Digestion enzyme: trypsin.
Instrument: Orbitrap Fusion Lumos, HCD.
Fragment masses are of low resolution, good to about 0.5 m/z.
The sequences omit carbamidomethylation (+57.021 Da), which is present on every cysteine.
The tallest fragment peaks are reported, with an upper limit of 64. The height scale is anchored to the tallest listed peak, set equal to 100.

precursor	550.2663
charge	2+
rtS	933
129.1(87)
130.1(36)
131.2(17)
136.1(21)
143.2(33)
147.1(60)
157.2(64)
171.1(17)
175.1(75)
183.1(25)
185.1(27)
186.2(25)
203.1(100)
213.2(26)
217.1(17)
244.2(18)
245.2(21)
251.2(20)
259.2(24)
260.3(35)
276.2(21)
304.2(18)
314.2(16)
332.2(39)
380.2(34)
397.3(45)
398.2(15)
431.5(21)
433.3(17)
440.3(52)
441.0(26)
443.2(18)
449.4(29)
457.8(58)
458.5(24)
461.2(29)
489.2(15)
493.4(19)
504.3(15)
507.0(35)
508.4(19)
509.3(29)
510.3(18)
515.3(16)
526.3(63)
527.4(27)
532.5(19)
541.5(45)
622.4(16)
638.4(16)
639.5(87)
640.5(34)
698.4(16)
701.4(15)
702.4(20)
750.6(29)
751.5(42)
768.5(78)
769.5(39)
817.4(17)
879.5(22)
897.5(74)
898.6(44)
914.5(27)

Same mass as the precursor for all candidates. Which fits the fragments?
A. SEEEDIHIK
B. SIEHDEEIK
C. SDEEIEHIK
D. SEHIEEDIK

The answer is C. Ion types: b and y; matched: 6 for A, 4 for B, 12 for C and 5 for D.

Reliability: 0.99
Fragment assignments: y1 147.1, y2 260.3, y3 397.3, y4 526.3, y5 639.5, y6 768.5, y7 897.5, y7 2+ 449.4, y8 2+ 507.0, b2 203.1, b3 332.2, b4 461.2, y1-H2O 129.1, y4-NH3 509.3, y5-NH3 622.4, y7-H2O 879.5, b2-H2O 185.1, b3-H2O 314.2, b4-H2O 443.2, a2 175.1, a3 304.2, precursor-H2O 2+ 541.5, y3 13C 398.2, y4 13C 527.4, y5 13C 640.5, y6 13C 769.5, y7 13C 898.6